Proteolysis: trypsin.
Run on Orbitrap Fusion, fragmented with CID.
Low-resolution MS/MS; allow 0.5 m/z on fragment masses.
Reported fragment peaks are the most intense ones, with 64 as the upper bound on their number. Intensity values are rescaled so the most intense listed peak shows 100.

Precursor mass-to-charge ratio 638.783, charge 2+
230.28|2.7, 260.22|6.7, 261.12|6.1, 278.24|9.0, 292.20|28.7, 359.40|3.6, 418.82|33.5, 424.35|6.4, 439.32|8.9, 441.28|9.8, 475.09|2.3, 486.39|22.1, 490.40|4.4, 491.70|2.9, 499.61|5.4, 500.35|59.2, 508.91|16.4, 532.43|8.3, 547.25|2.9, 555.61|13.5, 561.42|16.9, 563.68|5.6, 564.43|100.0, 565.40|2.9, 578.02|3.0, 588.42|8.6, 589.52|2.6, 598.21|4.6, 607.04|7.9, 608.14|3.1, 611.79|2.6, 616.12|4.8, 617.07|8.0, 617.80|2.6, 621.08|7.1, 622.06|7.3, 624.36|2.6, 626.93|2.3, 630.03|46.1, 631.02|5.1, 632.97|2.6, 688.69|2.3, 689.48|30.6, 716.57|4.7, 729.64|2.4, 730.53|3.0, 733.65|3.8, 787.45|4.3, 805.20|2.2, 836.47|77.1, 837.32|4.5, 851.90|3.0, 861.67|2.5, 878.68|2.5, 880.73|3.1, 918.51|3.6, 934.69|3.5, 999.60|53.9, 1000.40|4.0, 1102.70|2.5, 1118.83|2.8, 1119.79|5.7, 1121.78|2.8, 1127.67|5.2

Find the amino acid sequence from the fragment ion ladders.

A precursor at m/z 638.783 with charge 2+ means a neutral mass of 1275.551 Da.

y ions in order from the C-terminus, measured from water plus a proton (19.018):
y2 278.24: +259.22 = possibly C(+57.02) + V, or M + Q
y3 441.28: +163.04 = Y
y4 588.42: +147.14 = maybe F, or M(+15.99)
y6 787.45: +199.03 = possibly A + Q
y7 918.51: +131.06 = M
Spacing between the final y ion and MH+: 358.05 = E with the terminal +229.16

b ladder, starting at 1.007 for a proton, read from the N-terminus:
b1 359.40: +358.39 = E with the terminal +229.16
b2 490.40: +131.00 = M
b3 561.42: +71.02 = A
b4 689.48: +128.06 = Q
b5 836.47: +146.99 = maybe F, or M(+15.99)
b6 999.60: +163.13 = Y
b7 1127.67: +128.07 = Q
From the last b ion to the whole peptide (MH+, less water): 130.88 = M

Putting the steps together: [TMT6plex]-EMAQ[146.99 Da]YQM. This is not a full sequence.

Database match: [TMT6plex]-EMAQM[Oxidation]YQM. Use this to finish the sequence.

- M[Oxidation]: calculated 147.035, observed 146.99
Peptide mass: 1275.550 Da (calculated).

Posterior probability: 99%
Peak labels: 260.22 (y2-18); 278.24 (y2); 359.40 (b1); 424.35 (y3-17); 441.28 (y3); 490.40 (b2); 561.42 (b3); 588.42 (y4); 589.52 (y4 iso1); 630.03 (prec-18^2); 689.48 (b4); 787.45 (y6); 836.47 (b5); 837.32 (b5 iso1); 918.51 (y7); 999.60 (b6); 1127.67 (b7)